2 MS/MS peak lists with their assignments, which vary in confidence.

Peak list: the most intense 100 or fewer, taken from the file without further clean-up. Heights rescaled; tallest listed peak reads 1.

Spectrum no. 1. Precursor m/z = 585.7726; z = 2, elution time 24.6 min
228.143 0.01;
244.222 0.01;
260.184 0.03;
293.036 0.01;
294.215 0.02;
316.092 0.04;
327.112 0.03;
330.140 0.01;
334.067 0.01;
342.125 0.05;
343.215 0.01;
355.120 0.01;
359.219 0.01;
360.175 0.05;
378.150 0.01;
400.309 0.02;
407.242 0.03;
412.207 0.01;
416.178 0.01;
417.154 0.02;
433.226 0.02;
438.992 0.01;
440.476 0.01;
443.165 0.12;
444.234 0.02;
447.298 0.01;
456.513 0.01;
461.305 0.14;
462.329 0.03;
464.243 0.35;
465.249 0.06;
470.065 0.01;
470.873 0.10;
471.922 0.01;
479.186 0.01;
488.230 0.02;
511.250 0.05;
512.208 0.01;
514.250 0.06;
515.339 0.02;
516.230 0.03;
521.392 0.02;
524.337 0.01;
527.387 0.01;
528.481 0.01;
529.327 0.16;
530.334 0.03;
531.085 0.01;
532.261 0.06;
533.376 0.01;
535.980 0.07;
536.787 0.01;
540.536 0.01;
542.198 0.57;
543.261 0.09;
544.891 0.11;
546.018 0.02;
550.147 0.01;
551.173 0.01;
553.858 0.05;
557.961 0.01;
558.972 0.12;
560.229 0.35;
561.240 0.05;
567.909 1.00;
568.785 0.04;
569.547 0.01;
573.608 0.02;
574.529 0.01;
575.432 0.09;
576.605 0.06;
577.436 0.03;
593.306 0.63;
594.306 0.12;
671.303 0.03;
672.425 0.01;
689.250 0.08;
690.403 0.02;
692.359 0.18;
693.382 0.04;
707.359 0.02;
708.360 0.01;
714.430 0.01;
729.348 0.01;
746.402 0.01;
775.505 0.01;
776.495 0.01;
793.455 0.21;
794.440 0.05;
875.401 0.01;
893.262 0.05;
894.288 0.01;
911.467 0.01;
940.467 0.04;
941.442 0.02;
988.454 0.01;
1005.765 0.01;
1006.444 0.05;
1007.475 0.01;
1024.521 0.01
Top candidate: ETM[+15.9949]TVEGM[+15.9949]IK (prob. 99%)
Molecular formula: C47H83N11O19S2; Theoretical neutral mass: 1169.5308 Da; Precursor error: -0.1 ppm; Residues whose order the peaks leave open: E1-T2, M8-K10
Peaks accounted for:
  593.306 y5
  464.243 y4
  560.229 b5-H2O
  793.455 y7
  692.359 y6
  594.306 y5 13C
  514.250 b5-CH4SO
  465.249 y4 13C
  561.240 b5-H2O 13C
  1006.444 b9-H2O
  940.467 y8
  407.242 y3
  479.186 b4
  378.150 b3
  1024.521 y9-NH3

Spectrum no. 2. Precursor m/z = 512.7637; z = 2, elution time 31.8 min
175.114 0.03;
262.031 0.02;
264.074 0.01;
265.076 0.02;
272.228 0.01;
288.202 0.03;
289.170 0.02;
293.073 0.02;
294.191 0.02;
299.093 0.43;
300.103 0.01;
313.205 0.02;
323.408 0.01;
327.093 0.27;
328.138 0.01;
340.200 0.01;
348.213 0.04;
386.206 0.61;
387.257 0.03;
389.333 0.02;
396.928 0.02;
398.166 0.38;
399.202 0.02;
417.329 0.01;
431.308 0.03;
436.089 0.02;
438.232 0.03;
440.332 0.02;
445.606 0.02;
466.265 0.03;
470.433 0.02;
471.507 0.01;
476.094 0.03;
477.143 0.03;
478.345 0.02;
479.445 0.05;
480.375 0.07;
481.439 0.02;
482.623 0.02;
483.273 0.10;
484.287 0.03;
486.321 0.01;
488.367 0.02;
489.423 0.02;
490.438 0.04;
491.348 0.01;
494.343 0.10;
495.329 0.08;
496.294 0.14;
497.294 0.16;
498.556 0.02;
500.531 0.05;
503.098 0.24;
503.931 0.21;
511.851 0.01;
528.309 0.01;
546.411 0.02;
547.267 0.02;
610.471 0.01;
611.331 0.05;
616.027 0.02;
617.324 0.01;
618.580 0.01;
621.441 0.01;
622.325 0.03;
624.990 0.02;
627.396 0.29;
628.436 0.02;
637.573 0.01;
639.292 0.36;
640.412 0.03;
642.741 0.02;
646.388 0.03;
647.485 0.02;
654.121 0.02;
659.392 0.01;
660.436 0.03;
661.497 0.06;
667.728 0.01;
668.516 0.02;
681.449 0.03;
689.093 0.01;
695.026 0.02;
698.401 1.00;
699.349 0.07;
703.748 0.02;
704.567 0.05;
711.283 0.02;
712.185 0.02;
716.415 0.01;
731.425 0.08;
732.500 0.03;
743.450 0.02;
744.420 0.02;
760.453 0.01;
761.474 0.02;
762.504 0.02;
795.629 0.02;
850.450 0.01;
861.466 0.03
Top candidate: YYALQPNR (prob. 40%)
Peaks accounted for:
  698.401 y6
  386.206 y3
  398.166 b3
  639.292 b5
  861.466 y7
  175.114 y1
  289.170 y2

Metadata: The protease used was trypsin. Spectra from LTQ Orbitrap Velos, fragmentation method CID.